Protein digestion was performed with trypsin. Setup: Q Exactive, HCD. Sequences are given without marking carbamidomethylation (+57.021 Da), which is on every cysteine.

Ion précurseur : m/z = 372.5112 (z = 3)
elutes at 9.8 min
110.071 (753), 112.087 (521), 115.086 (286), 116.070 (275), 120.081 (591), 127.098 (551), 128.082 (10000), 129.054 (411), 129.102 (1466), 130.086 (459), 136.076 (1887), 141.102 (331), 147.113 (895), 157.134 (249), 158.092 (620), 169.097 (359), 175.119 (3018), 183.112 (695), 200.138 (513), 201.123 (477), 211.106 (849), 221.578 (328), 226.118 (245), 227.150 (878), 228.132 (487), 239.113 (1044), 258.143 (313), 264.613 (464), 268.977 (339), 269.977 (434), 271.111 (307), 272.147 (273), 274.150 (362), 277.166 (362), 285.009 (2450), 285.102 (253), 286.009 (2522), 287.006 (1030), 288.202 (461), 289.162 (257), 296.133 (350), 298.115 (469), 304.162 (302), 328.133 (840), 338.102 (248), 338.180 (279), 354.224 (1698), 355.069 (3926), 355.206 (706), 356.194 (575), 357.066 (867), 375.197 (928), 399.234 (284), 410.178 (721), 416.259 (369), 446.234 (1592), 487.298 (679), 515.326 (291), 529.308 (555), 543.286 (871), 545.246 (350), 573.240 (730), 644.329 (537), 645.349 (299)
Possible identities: {"THGNYPAAER": "99%"}
Formula: C47H70N16O16; Share of listed intensity explained: 25%; Bonds covered: 8 of 9; Measured neutral mass: 1114.512 Da
Fragment ions:
175.12	y1
136.08	Y immonium
446.23	y4
239.11	b2
375.20	y3
543.29	y5
110.07	H immonium
573.24	b5
410.18	b4
158.09	y1-NH3
112.09	R-NH3 immonium
545.25	a5
296.13	b3
304.16	y2
272.15	y5^2